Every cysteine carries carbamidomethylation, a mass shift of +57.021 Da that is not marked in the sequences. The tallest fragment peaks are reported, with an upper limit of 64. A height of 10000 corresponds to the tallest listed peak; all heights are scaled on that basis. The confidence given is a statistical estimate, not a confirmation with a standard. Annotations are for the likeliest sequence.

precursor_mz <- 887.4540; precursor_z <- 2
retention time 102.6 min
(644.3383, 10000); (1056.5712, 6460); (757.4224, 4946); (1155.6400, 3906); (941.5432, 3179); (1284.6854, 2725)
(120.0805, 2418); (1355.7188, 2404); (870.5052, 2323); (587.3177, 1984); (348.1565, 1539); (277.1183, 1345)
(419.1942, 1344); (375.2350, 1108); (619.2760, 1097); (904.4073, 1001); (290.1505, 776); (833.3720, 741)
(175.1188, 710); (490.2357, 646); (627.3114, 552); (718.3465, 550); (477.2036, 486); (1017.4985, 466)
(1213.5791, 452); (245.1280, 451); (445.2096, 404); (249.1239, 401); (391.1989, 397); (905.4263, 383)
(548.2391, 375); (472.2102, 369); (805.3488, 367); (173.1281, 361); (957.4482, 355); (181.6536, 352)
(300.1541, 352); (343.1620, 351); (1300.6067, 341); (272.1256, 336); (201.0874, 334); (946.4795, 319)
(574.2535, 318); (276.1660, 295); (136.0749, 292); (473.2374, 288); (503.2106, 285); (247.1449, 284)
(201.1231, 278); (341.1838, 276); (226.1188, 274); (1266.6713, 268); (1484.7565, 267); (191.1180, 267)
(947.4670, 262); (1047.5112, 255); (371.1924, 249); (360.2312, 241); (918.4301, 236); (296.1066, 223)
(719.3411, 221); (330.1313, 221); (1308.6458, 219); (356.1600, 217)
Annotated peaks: imm(F) (120.08), int VT-CO (173.13), y1 (175.12), int EA (201.09), int VT (201.12), int FE-CO (249.12), y2 (276.17), int FE (277.12), b3 (290.15), int AEV (300.15), int EAE (330.13), int AFE (348.16), y3 (375.24), a4 (391.20), b4 (419.19), y4-NH3 (473.24), b5 (490.24), y5 (587.32), b6 (619.28), y6-NH3 (627.31), y6 (644.34), b7 (718.35), y7 (757.42), b8 (833.37), y8 (870.51), b9 (904.41), y9 (941.54), b10 (1017.50), y10 (1056.57), y11 (1155.64), y12-H2O (1266.67), y12 (1284.69), y13 (1355.72), y14 (1484.76)
Best match: AAFEAEVDALIGPDVTR (prob. 99%)
Bonds covered: 13 of 16; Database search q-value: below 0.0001; Species: Mycobacterium tuberculosis; Observed mass: 1772.893 Da; Order not fixed by the main ion series: A1-F3, P13-D14

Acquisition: Taxonomy: Mycobacterium tuberculosis H37Rv. The protease here was trypsin. Note that the instrument was Orbitrap Eclipse.